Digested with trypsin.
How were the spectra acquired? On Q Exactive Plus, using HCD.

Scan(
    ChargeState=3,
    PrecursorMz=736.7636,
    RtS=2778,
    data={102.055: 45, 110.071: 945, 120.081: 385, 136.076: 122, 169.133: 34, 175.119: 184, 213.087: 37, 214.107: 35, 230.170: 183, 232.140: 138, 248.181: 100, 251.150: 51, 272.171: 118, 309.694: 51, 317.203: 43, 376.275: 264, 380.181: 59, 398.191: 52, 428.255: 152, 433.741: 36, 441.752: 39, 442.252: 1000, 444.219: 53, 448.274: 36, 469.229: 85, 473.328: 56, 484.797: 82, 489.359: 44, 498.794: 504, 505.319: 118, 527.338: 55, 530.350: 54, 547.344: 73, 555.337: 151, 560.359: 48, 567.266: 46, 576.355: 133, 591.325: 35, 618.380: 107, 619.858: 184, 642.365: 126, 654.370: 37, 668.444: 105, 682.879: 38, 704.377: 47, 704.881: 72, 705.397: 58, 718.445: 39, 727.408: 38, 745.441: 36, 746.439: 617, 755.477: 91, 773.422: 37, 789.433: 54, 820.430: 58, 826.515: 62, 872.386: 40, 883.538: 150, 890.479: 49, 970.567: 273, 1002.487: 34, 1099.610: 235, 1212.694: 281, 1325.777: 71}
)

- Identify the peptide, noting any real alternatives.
  [TMT6plex]-AFVAQHLLESGASPVVVVR [0.99]

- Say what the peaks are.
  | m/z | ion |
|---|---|
| 442.252 | b6²⁺ |
| 110.071 | immonium H |
| 746.439 | b5 |
| 498.794 | b7²⁺ |
| 120.081 | immonium F |
| 1212.694 | y12 |
| 970.567 | y10 |
| 1099.610 | y11 |
| 175.119 | y1 |
| 619.858 | b9²⁺ |
| 230.170 | intact tag |
| 555.337 | b8²⁺ |
| 883.538 | y9 |
| 618.380 | b4 |
| 668.444 | y6 |
| 755.477 | y7 |
| 547.344 | b3 |
| 1325.777 | y13 |
| 826.515 | y8 |
| 251.150 | internal-HL |
| 102.055 | immonium E |
| 718.445 | a5 |
| 682.879 | b11-H2O²⁺ |
| 727.408 | b12²⁺ |
| 654.370 | b10-H2O²⁺ |
| 433.741 | b6-NH3²⁺ |
| 448.274 | b2 |
Apparently also in the isolation window: [TMT6plex]-SPIDFTFDSM[Oxidation]DEAEK[TMT6plex] [z=3] - y1 376.275, y2 505.319, b3 527.338, y3 576.355, b4 642.365, y4 705.397, b5 789.433, y5 820.430, b6 890.479